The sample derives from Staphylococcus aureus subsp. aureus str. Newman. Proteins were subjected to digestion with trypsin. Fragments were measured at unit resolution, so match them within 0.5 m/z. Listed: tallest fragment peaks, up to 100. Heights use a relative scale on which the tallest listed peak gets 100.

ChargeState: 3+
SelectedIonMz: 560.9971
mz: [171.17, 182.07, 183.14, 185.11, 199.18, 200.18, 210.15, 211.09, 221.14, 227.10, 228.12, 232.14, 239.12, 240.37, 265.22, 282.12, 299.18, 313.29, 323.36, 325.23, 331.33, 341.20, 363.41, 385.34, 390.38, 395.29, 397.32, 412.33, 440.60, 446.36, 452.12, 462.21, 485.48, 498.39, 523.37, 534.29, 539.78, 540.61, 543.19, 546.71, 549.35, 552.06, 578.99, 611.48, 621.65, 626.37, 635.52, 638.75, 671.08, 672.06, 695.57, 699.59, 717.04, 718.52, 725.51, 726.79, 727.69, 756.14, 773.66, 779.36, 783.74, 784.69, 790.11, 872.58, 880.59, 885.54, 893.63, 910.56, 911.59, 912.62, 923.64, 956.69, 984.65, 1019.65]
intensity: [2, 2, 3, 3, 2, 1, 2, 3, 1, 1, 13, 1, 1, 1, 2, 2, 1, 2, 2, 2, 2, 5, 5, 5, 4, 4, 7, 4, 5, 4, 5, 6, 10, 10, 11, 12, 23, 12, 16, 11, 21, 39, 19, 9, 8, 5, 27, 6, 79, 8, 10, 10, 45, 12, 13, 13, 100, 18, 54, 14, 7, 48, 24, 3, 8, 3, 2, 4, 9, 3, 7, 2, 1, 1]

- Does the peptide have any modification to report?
  Yes - a heavy SILAC label on K9, oxidation on M12 and a heavy SILAC label on K16.

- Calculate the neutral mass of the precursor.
  Using (m/z − 1.00728) × 3, the mass is 1679.969 Da.

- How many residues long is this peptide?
  Residues: 16.

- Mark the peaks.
  725.51 = y7; 363.41 = y7²⁺; 578.99 = y11²⁺; 635.52 = y12²⁺ +I; 671.08 = y13²⁺ +A; 727.69 = y14²⁺ +I; 485.48 = y14³⁺; 784.69 = y15²⁺ +N; 523.37 = y15³⁺; 228.12 = b2 +IN; 341.20 = b3 +I; 412.33 = b4 +A; 956.69 = b9; 626.37 = y12-H2O²⁺; 718.52 = y14-H2O²⁺; 211.09 = b2-NH3; 395.29 = b4-NH3

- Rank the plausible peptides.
  INIAIHTGK(+8)PGM(ox)VIGK(+8) - 95%

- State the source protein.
  Small ribosomal subunit protein uS3 (rpsC, A6QJ86), residues 63 to 78.

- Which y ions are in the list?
  y7, y11, y12, y13, y14 and y15.